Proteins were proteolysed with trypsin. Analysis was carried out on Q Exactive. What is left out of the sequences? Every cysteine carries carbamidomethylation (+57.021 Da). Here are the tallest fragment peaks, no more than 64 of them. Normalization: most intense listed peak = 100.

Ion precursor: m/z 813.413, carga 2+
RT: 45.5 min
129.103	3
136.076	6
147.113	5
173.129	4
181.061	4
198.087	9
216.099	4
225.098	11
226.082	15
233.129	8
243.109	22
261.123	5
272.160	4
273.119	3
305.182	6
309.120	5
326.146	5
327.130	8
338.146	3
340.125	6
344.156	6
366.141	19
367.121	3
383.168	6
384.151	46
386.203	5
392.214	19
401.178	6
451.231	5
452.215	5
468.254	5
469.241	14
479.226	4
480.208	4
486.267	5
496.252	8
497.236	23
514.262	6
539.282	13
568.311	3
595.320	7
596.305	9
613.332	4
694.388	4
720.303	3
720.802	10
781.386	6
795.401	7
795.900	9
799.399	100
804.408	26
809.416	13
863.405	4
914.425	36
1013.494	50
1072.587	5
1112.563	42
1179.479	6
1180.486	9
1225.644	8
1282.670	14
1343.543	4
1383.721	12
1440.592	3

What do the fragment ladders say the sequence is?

The precursor has m/z 813.413 and charge 2+, which gives a neutral mass of 1624.811 Da.

Reading from the C-terminal end, the y series starts at water plus a proton (19.018):
y1 147.113: +128.095 = K
y3 305.182: +158.069 = a gap consistent with A + S, or G + T
y4 392.214: +87.032 = S
y5 539.282: +147.068 = F
y7 799.399: +260.117 = a gap consistent with L/I + M(+15.99), or P + Y
y8 914.425: +115.026 = D
y9 1013.494: +99.069 = V
y10 1112.563: +99.069 = V
y11 1225.644: +113.081 = L/I
y12 1282.670: +57.026 = G
y13 1383.721: +101.051 = T
What is left from the last y ion to MH+: 242.10 = a gap consistent with N + Q

Take a proton (1.007) as the start and read the b series from the N-terminus:
b2 243.109: +242.102 = a gap consistent with N + Q
b3 344.156: +101.047 = T
b4 401.178: +57.022 = G
b5 514.262: +113.084 = L/I
b6 613.332: +99.070 = V

From these steps alone: <242.102>TGLVVD<260.117>FS<158.069>K. Each L may be isoleucine.

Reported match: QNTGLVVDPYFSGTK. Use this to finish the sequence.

- QN: calculated 242.102, observed 242.102
- PY: calculated 260.116, observed 260.117
- GT: calculated 158.069, observed 158.069
The whole peptide comes to 1624.810 Da, against 1624.811 measured.

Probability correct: 99%
Annotation: 129.103 (y1-H2O), 136.076 (imm. Y), 147.113 (y1), 198.087 (int NT-H2O), 216.099 (int NT), 225.098 (b2-H2O), 226.082 (b2-NH3), 233.129 (int PY-CO), 243.109 (b2), 261.123 (int PY), 272.160 (int TGL), 273.119 (int NTG), 305.182 (y3), 326.146 (b3-H2O), 327.130 (b3-NH3), 344.156 (b3), 383.168 (b4-H2O), 384.151 (b4-NH3), 386.203 (int NTGL), 392.214 (y4), 401.178 (b4), 486.267 (a5), 496.252 (b5-H2O), 497.236 (b5-NH3), 514.262 (b5), 539.282 (y5), 595.320 (b6-H2O), 596.305 (b6-NH3), 613.332 (b6), 694.388 (b7-H2O), 781.386 (y7-H2O), 799.399 (y7), 804.408 (precursor-H2O++), 809.416 (b8-H2O), 914.425 (y8), 1013.494 (y9), 1112.563 (y10), 1225.644 (y11), 1282.670 (y12), 1383.721 (y13)